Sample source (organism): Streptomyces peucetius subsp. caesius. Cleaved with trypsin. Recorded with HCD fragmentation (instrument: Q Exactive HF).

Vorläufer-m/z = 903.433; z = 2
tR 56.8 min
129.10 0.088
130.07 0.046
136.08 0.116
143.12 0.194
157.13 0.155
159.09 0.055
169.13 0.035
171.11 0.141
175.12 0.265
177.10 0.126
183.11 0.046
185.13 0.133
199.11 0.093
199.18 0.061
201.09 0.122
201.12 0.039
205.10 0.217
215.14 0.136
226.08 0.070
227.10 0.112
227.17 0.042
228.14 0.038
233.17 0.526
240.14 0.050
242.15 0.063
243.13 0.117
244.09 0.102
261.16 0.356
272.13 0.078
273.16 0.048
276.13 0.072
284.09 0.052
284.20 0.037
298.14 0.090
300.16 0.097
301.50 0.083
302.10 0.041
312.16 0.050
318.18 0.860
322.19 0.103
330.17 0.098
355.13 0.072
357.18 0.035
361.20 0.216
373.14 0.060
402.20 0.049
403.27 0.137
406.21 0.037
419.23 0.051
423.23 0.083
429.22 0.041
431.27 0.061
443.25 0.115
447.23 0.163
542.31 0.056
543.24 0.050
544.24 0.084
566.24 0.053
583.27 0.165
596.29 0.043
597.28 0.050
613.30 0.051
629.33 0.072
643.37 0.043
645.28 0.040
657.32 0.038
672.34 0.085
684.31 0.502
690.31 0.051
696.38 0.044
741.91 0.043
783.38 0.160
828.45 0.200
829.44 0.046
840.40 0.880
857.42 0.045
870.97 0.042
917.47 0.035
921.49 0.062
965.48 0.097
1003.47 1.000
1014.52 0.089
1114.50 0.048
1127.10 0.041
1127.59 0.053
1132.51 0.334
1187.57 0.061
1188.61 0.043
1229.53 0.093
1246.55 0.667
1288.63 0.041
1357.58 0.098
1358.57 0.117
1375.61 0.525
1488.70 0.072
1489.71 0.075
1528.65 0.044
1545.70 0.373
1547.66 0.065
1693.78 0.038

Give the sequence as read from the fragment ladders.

The precursor ion (m/z 903.433, charge 2+) has a neutral mass of 1804.851 Da.

Start at 19.018 (water plus a proton) and follow the y series from the C-terminus:
y1 175.12: +156.10 = R
y2 322.19: +147.07 = F
y3 423.23: +101.04 = T
y4 583.27: +160.04 = C(+57.02)
y5 684.31: +101.04 = T
y6 783.38: +99.07 = V
y7 840.40: +57.02 = G
y8 1003.47: +163.07 = Y
y9 1132.51: +129.04 = E
y10 1246.55: +114.04 = N
y11 1375.61: +129.06 = E
y12 1488.70: +113.09 = L/I
y13 1545.70: +57.00 = G
From the final y ion to the whole peptide (MH+): 260.16 = possibly F + L/I (order not shown)

Start at 1.007 (a proton) and follow the b series from the N-terminus:
b2 261.16: +260.15 = possibly F + L/I (order not shown)
b3 318.18: +57.02 = G
b4 431.27: +113.09 = L/I

These steps get as far as <gap 260.15>GLENEYGVTC[Carbamidomethyl]TFR, leaving the gaps open. L = Leu or Ile.

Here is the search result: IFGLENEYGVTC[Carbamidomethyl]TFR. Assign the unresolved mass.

- IF: calculated 260.152, observed 260.15
Total: 1804.845 Da calculated, 1804.851 Da from the precursor.

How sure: almost certain, 99%
Ions assigned: y1 175.12, y2 322.19, y3 423.23, y4 583.27, y5 684.31, y6 783.38, y7 840.40, y8 1003.47, y9 1132.51, y10 1246.55, y11 1375.61, y12 1488.70, y13 1545.70, b2 261.16, b3 318.18, b4 431.27, y3-NH3 406.21, y4-NH3 566.24, y9-H2O 1114.50, y10-NH3 1229.53, y11-H2O 1357.58, y11-NH3 1358.57, b6-NH3 657.32, a2 233.17, a4 403.27, internal GL-CO 143.12, internal GL 171.11, internal FG-CO 177.10, internal VT-H2O 183.11, internal VT 201.12, internal FG 205.10, internal LE-CO 215.14, internal EN-H2O 226.08, internal LE 243.13, internal EN 244.09, internal GLE 300.16, internal ENE-H2O 355.13, internal ENE 373.14, internal FGLE 447.23, imm(Y) 136.08, y12 isotope 1489.71